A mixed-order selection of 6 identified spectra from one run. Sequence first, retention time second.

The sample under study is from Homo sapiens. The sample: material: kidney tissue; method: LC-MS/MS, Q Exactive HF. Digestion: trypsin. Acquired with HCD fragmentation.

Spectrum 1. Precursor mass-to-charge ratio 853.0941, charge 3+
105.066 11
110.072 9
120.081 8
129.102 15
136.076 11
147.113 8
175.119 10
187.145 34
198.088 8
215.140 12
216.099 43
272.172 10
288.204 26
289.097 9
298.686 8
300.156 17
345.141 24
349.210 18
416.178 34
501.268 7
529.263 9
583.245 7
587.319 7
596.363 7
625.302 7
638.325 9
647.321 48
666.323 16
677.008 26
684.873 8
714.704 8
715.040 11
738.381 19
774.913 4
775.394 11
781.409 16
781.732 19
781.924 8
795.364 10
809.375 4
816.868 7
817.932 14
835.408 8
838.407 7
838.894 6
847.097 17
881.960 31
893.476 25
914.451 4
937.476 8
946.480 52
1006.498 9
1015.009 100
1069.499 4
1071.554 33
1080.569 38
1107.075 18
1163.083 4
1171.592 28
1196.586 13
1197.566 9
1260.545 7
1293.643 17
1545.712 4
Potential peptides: {"SQEALHEQSSYILSSAETPARPR": 0.99}
Fragment ions: y18 2+ = 1015.009; y17 2+ = 946.480; b2 = 216.099; b4 = 416.178; y10 = 1071.554; y16 2+ = 881.960; y21 2+ = 1171.592; b3 = 345.141; y20 3+ = 738.381; y6 2+ = 349.210; y20 2+ = 1107.075; prec-H2O 3+ = 847.097; b6 = 666.323; y15 2+ = 817.932; Imm-Y = 136.076; y1 = 175.119; y2 = 272.172; b7 = 795.364; a6 = 638.325; b5 = 529.263; y18-NH3 2+ = 1006.498; Imm-H = 110.072; b2-H2O = 198.088; y17-H2O 2+ = 937.476; y5 2+ = 298.686; a5 = 501.268; b11 = 1260.545; y5 = 596.363; y21-NH3 2+ = 1163.083
Eluted at 47.8 min

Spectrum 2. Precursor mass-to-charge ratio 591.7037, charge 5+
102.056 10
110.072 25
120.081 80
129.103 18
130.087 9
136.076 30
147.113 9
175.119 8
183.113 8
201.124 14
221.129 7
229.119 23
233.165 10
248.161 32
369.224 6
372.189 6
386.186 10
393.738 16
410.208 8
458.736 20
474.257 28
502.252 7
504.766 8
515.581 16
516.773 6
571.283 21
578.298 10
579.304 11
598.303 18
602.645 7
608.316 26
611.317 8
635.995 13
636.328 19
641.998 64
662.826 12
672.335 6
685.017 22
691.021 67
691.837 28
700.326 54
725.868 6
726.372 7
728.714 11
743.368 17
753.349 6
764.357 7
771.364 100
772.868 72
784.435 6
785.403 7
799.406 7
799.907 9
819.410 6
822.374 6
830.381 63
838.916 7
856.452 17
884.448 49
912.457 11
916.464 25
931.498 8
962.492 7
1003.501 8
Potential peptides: {"ERVGEEALFTSGRPLTAHSPHAHPETK": 0.99}
Fragment ions: b7 = 771.364; Imm-F = 120.081; y19 3+ = 691.021; y18 3+ = 641.998; b6 = 700.326; b8 = 884.448; y2 = 248.161; y4 = 474.257; y17 3+ = 608.316; Imm-H = 110.072; y8 = 916.464; y4-NH3 2+ = 229.119; b5 = 571.283; y8 2+ = 458.736; y1-H2O = 129.103; a8 = 856.452; a7 = 743.368; y16 3+ = 579.304; y20 3+ = 728.714; a1 = 102.056; b7 2+ = 386.186; y1 = 147.113; y1-NH3 = 130.087; y9 = 1003.501; y7 2+ = 410.208; y5 = 611.317; y9 2+ = 502.252; y18 2+ = 962.492; a6 = 672.335; b7-H2O = 753.349; y7 = 819.410
Eluted at 40.1 min

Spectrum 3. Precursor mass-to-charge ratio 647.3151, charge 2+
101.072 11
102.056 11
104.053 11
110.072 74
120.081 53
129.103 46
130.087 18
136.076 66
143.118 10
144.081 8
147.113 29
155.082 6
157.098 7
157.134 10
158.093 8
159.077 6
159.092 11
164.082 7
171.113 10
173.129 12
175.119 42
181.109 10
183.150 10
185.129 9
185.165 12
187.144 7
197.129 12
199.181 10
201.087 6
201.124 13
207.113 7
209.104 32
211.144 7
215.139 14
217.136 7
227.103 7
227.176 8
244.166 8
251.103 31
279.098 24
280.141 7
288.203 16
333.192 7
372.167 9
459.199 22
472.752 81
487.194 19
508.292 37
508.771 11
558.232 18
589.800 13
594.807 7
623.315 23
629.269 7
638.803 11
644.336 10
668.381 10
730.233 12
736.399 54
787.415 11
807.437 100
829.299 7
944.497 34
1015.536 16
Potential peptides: {"N(deam)YAHALDGLYR": 0.99}
Fragment ions: y7 = 807.437; y8 2+ = 472.752; Imm-H = 110.072; Imm-Y = 136.076; y6 = 736.399; y1 = 175.119; y4 = 508.292; y8 = 944.497; internal AH = 209.104; a2 = 251.103; b2 = 279.098; y5 = 623.315; a4 = 459.199; b4 = 487.194; b5 = 558.232; y9 = 1015.536; y10 2+ = 589.800; prec-NH3 2+ = 638.803; internal GL-CO = 143.118; internal AH-CO = 181.109; internal GL = 171.113; internal AL-CO = 157.134; internal YAH = 372.167; internal AL = 185.129; y1-NH3 = 158.093; internal AHA = 280.141
Eluted at 63.6 min

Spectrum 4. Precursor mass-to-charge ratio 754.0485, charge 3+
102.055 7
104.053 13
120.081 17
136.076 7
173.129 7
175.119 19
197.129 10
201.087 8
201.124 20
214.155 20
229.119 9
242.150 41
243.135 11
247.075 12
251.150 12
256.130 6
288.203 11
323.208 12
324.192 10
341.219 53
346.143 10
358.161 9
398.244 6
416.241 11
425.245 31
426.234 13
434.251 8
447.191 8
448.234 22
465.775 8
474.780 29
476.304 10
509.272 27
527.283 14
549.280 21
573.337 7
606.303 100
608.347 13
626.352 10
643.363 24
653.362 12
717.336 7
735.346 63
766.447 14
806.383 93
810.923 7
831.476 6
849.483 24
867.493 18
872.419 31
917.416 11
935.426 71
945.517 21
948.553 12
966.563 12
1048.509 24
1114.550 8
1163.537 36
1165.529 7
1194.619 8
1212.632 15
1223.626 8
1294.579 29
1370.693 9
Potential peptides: {"QLVPASGLTVMDLEAEGTC(cam)LR": 0.99}
Fragment ions: y5 = 606.303; y7 = 806.383; y8 = 935.426; y6 = 735.346; b3 = 341.219; b2 = 242.150; y10 = 1163.537; y11 = 1294.579; b9-H2O = 849.483; y9 = 1048.509; y3 = 448.234; y4 = 549.280; a2 = 214.155; internal TV = 201.124; y1 = 175.119; b9 = 867.493; b12 = 1212.632; internal PASGLT = 527.283; b8 = 766.447; Imm-M = 104.053; internal PASGL = 426.234; b3-H2O = 323.208; b7 = 653.362; internal MD = 247.075; b10-H2O = 948.553; b10 = 966.563; y2 = 288.203; y8-H2O = 917.416; internal LE = 243.135; internal VMD = 346.143; internal VP = 197.129; b3-NH3 = 324.192; internal DLE = 358.161; internal DL = 229.119; internal EA = 201.087; b12-H2O = 1194.619; internal TVMD = 447.191; y6-H2O = 717.336; internal TV-CO = 173.129; Imm-E = 102.055; internal PAS = 256.130
Eluted at 87.0 min

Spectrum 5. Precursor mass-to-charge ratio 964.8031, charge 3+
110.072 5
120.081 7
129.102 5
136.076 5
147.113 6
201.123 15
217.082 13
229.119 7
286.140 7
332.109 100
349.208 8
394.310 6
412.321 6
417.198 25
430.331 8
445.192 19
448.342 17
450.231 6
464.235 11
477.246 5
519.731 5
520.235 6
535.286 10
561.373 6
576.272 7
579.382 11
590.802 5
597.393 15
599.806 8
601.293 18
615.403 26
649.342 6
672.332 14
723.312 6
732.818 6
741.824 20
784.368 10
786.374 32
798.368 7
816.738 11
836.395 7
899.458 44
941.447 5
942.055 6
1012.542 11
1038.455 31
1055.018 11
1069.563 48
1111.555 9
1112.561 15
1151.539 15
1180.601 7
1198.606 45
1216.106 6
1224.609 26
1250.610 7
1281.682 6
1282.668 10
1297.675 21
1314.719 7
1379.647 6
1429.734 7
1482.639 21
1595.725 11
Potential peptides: {"TDDIPELHMDLSDIVEGILNAHDTTK": 0.99}
Fragment ions: b3 = 332.109; y10 = 1069.563; y11 = 1198.606; y8 = 899.458; y7 = 786.374; y22 2+ = 1224.609; a4 = 417.198; b13 = 1482.639; y12 = 1297.675; b13 2+ = 741.824; b4 = 445.192; y5 = 601.293; internal LS = 201.123; y6 = 672.332; b2 = 217.082; y19 2+ = 1055.018; y4 = 464.235; y9 = 1012.542; b14 = 1595.725; y10 2+ = 535.286; b7 = 784.368; y20 2+ = 1111.555; y3 = 349.208; y11 2+ = 599.806; y11-H2O = 1180.601; internal VEG = 286.140; internal DI = 229.119; b14 2+ = 798.368; y8 2+ = 450.231; y12 2+ = 649.342; internal PELHMD = 723.312; y1 = 147.113; b13-H2O 2+ = 732.818; internal PELH = 477.246; Imm-H = 110.072; y1-H2O = 129.102; y11-H2O 2+ = 590.802
Eluted at 105.2 min

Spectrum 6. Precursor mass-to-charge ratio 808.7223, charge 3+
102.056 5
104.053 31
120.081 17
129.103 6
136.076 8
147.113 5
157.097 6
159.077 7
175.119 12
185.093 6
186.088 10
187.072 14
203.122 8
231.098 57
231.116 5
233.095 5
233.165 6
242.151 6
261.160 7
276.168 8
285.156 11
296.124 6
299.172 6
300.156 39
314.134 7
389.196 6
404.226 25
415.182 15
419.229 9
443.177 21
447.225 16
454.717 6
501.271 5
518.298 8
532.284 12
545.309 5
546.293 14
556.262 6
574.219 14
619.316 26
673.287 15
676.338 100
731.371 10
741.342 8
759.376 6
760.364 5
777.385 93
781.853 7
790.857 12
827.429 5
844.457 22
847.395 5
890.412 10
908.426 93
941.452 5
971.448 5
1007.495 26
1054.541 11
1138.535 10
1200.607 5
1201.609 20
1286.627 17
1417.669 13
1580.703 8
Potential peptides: {"GELFVGQLPSEEMVMTGSQGATR": 0.99}
Fragment ions: y7 = 676.338; y9 = 908.426; y8 = 777.385; b3 = 300.156; Imm-M = 104.053; y10 = 1007.495; y6 = 619.316; y4 = 404.226; b8 = 844.457; internal PSEE = 443.177; Imm-F = 120.081; b12 = 1286.627; b4 = 447.225; internal PSEEMV = 673.287; internal PSEEM = 574.219; b2 = 187.072; b5 = 546.293; b13 = 1417.669; y1 = 175.119; y5 = 532.284; y15 2+ = 790.857; internal VGQ = 285.156; internal GQ = 186.088; y9-H2O = 890.412; y11 = 1138.535; b7 = 731.371; a4 = 419.229; y2 = 276.168; a5 = 518.298; internal MV-CO = 203.122; y15 = 1580.703; y15-H2O 2+ = 781.853; internal LF = 261.160; internal PSE = 314.134; a2 = 159.077; internal VG-CO = 129.103; internal PS = 185.093; internal GQL = 299.172; y8-H2O = 759.376; y9 2+ = 454.717; internal PSE-H2O = 296.124; internal QL = 242.151; internal VG = 157.097; internal LF-CO = 233.165; y8 2+ = 389.196; b8-NH3 = 827.429; Imm-E = 102.056; internal MT = 233.095; y16 2+ = 847.395; internal MV = 231.116; y8-NH3 = 760.364
Eluted at 80.0 min